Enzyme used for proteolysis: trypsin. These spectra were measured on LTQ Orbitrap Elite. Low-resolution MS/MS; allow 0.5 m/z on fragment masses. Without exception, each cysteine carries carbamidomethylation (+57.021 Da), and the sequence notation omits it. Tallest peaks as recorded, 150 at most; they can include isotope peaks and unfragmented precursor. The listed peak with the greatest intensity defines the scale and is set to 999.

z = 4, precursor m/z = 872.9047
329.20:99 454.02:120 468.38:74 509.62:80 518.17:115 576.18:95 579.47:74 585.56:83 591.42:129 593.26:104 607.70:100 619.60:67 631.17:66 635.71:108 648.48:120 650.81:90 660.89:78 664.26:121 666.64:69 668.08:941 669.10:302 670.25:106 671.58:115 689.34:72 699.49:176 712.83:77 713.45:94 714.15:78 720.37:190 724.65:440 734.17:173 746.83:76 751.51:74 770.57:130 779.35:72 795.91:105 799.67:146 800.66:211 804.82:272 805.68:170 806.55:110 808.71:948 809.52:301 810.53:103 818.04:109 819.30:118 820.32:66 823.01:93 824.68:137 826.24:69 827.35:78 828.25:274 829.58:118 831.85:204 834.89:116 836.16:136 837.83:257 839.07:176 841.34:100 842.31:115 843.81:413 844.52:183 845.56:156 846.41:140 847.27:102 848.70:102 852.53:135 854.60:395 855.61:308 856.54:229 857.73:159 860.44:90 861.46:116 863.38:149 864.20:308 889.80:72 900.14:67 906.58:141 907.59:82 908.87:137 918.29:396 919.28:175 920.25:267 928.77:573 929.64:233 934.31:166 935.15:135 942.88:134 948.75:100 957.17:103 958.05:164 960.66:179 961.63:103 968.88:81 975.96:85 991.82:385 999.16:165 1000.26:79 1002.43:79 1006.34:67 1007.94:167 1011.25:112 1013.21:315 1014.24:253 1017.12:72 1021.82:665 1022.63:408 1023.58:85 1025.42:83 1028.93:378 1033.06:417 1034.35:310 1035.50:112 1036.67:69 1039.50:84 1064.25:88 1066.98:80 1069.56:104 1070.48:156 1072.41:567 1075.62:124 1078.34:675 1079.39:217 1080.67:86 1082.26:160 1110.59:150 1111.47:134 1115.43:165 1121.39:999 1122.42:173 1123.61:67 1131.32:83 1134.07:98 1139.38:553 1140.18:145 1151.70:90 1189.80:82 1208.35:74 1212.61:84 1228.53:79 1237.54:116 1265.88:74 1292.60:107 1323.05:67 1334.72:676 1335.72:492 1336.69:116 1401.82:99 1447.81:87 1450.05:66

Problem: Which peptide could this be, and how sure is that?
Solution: KFLQTAGVDDHGGVNDGSGWLPSDEWEQCKR
Chance of being right: 0.99

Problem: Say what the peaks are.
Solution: 591.42 (y4), 720.37 (y5), 906.58 (y6), 1237.54 (y9), 1334.72 (y10), 668.08 (y10²⁺), 1447.81 (y11), 918.29 (y15²⁺), 1082.26 (y18²⁺), 1110.59 (y19²⁺), 1139.38 (y20²⁺), 843.81 (y22³⁺), 991.82 (y27³⁺), 1034.35 (y28³⁺), 689.34 (b6), 960.66 (b9), 1075.62 (b10), 1212.61 (b11), 770.57 (b15²⁺), 900.14 (b18²⁺), 928.77 (b19²⁺), 1021.82 (b20²⁺), 1078.34 (b21²⁺), 907.59 (y6 iso1), 961.63 (b9 iso1), 1335.72 (y10 iso1)